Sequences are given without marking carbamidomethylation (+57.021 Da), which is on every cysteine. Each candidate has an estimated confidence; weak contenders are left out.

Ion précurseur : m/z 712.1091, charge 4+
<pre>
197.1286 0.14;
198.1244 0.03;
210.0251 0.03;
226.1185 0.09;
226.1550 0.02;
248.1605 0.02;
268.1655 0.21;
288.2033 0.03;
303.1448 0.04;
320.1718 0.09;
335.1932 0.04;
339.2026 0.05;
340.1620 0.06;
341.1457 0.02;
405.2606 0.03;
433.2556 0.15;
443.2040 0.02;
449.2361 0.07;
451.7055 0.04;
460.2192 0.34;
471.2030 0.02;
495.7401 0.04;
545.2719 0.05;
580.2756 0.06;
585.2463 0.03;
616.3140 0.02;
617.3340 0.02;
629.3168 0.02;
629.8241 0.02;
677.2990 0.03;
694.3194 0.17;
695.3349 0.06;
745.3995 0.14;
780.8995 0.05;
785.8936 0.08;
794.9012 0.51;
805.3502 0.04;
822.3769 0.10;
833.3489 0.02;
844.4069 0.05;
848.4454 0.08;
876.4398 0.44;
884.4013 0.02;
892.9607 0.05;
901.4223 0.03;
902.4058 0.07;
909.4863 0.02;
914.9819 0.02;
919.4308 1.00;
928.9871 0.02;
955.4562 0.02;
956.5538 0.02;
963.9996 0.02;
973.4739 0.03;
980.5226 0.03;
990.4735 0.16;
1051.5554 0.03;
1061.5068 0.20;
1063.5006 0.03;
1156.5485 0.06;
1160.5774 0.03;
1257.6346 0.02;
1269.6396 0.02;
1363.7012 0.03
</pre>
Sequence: YRIPSQMPKFDGPAPVAAPQNMNSTK [99%]
Formula: C125H197N35O37S2; Monoisotopic mass: 2844.4051 Da; Intensity explained: 89%; Bonds covered: 15 of 25; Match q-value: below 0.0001; Observed mass: 2844.407 Da
Labelled peaks:
<pre>
197.1286 0.14 = PV internal;
198.1244 0.03 = PQ-CO internal;
210.0251 0.03 = ?;
226.1185 0.09 = PQ internal;
226.1550 0.02 = PK internal;
248.1605 0.02 = y2;
268.1655 0.21 = APV internal;
288.2033 0.03 = ?;
303.1448 0.04 = b2-NH3;
320.1718 0.09 = b2;
335.1932 0.04 = y3;
339.2026 0.05 = APVA internal;
340.1620 0.06 = PQN internal;
341.1457 0.02 = DGPA internal;
405.2606 0.03 = a3;
433.2556 0.15 = b3;
443.2040 0.02 = ?;
449.2361 0.07 = y4;
451.7055 0.04 = y8-NH3^2;
460.2192 0.34 = y8^2;
471.2030 0.02 = PQNM internal;
495.7401 0.04 = y9^2;
545.2719 0.05 = PKFDG internal;
580.2756 0.06 = y5;
585.2463 0.03 = PQNMN internal;
616.3140 0.02 = b10-NH3^2;
617.3340 0.02 = ?;
629.3168 0.02 = y12^2;
629.8241 0.02 = y12^2+i;
677.2990 0.03 = y6-NH3;
694.3194 0.17 = y6;
695.3349 0.06 = ?;
745.3995 0.14 = b6;
780.8995 0.05 = ?;
785.8936 0.08 = b14-H2O^2;
794.9012 0.51 = b14^2;
805.3502 0.04 = y7-NH3;
822.3769 0.10 = y7;
833.3489 0.02 = ?;
844.4069 0.05 = ?;
848.4454 0.08 = a7;
876.4398 0.44 = b7;
884.4013 0.02 = ?;
892.9607 0.05 = b16^2;
901.4223 0.03 = y8-H2O;
902.4058 0.07 = y8-NH3;
909.4863 0.02 = ?;
914.9819 0.02 = ?;
919.4308 1.00 = y8;
928.9871 0.02 = ?;
955.4562 0.02 = ?;
956.5538 0.02 = ?;
963.9996 0.02 = b18^2;
973.4739 0.03 = ?;
980.5226 0.03 = ?;
990.4735 0.16 = y9;
1051.5554 0.03 = ?;
1061.5068 0.20 = y10;
1063.5006 0.03 = ?;
1156.5485 0.06 = ?;
1160.5774 0.03 = y11;
1257.6346 0.02 = y12;
1269.6396 0.02 = ?;
1363.7012 0.03 = ?
</pre>

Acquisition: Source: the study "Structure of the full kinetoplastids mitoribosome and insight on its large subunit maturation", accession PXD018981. The study covers Leishmania tarentolae and Trypanosoma cruzi cruzi. Proteins precipitated in cold ammonium acetate/methanol, digested with trypsin, analysed by nanoLC-MS/MS on a Q Exactive Plus with EASY-nanoLC 1000, label-free. Digestion was done with trypsin. Which fragmentation method? HCD.